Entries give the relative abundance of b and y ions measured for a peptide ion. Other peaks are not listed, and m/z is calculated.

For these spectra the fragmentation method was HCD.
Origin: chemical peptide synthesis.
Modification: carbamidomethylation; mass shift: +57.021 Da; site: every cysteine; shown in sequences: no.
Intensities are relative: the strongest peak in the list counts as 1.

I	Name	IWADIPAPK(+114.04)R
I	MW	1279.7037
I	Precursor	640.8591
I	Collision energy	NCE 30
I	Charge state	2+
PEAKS
(175.119, 0.02)[y1] (300.171, 0.22)[b2] (341.703, 0.03)[y5++] (371.208, 0.03)[b3] (486.235, 0.23)[b4]
(514.310, 0.04)[y3] (585.347, 0.03)[y4] (599.319, 0.04)[b5] (682.399, 1.00)[y5] (795.484, 0.14)[y6]
(910.510, 0.13)[y7] (981.548, 0.32)[y8] (1167.627, 0.01)[y9]
END

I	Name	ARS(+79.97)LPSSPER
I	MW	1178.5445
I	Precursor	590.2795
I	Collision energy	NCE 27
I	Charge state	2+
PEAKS
(175.119, 0.26)[y1] (228.146, 0.13)[b2] (395.144, 0.24)[b3] (401.214, 0.17)[y3] (488.246, 0.06)[y4]
(508.228, 0.04)[b4] (554.761, 0.05)[y9++] (575.278, 0.08)[y5] (605.281, 0.02)[b5] (672.331, 1.00)[y6]
(692.313, 0.03)[b6] (779.345, 0.05)[b7] (785.415, 0.36)[y7] (952.414, 0.11)[y8] (1005.440, 0.17)[b9]
END

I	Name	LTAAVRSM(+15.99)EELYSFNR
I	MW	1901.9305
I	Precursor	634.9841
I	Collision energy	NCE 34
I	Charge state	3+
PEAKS
(175.119, 0.21)[y1] (215.139, 0.38)[b2] (286.176, 0.02)[b3] (289.162, 0.04)[y2] (436.230, 0.11)[y3]
(523.262, 0.36)[y4] (686.326, 0.45)[y5] (724.335, 0.06)[y11++] (734.361, 0.02)[b13++] (773.870, 0.21)[y12++]
(799.410, 0.28)[y6] (809.388, 0.36)[y13++] (844.907, 1.00)[y14++] (895.431, 0.51)[y15++] (928.452, 0.11)[y7]
(975.493, 0.04)[b9] (1057.495, 0.06)[y8] (1104.535, 0.11)[b10] (1217.620, 0.02)[b11] (1291.562, 0.02)[y10]
END

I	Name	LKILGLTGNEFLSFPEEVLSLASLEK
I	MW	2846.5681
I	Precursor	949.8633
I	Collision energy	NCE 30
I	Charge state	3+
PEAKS
(147.113, 0.08)[y1] (242.186, 0.08)[b2] (276.155, 0.03)[y2] (355.270, 0.04)[b3] (389.239, 0.05)[y3]
(468.354, 0.03)[b4] (476.271, 0.20)[y4] (525.376, 0.05)[b5] (547.309, 0.19)[y5] (593.845, 0.03)[b11++]
(638.460, 0.11)[b6] (657.861, 0.67)[y12++] (660.393, 0.16)[y6] (693.903, 0.01)[b13++] (731.395, 0.16)[y13++]
(739.508, 0.03)[b7] (747.425, 0.43)[y7] (860.509, 0.49)[y8] (959.577, 0.23)[y9] (1039.615, 0.11)[b10]
(1088.620, 0.24)[y10] (1094.599, 0.05)[b20++] (1186.683, 0.21)[b11] (1217.662, 0.20)[y11] (1299.767, 0.11)[b12]
(1314.715, 1.00)[y12] (1386.799, 0.11)[b13] (1461.784, 0.07)[y13] (1533.868, 0.13)[b14] (1548.816, 0.07)[y14]
END